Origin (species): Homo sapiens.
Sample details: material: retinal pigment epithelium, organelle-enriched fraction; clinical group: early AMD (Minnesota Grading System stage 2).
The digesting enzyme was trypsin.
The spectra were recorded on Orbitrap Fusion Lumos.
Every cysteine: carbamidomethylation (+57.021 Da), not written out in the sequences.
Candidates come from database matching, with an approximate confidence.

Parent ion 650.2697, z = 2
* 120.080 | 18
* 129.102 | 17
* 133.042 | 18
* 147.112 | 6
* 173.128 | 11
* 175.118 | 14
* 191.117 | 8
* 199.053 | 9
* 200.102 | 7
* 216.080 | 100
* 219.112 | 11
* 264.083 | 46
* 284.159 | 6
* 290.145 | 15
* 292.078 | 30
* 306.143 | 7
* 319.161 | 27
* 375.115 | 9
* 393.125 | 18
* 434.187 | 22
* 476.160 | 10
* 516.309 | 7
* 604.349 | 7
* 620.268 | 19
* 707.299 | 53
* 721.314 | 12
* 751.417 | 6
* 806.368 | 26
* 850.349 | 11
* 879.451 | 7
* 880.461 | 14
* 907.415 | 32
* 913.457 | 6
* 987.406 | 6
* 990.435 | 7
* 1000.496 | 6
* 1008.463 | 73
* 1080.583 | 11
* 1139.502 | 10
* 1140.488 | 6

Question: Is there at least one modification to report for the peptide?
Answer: No reportable modification.

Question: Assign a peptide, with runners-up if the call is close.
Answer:
#1 CMTTVSWDGDK, 0.99

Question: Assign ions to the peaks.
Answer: 129.10 = y1-H2O+; 133.04 = a1+; 147.11 = y1+; 264.08 = a2+; 292.08 = b2+; 319.16 = y3+; 375.12 = b3-H2O+; 393.13 = b3+; 434.19 = y4+; 476.16 = b4-H2O+; 620.27 = y5+; 707.30 = y6+; 806.37 = y7+; 907.42 = y8+; 1008.46 = y9+; 1139.50 = y10+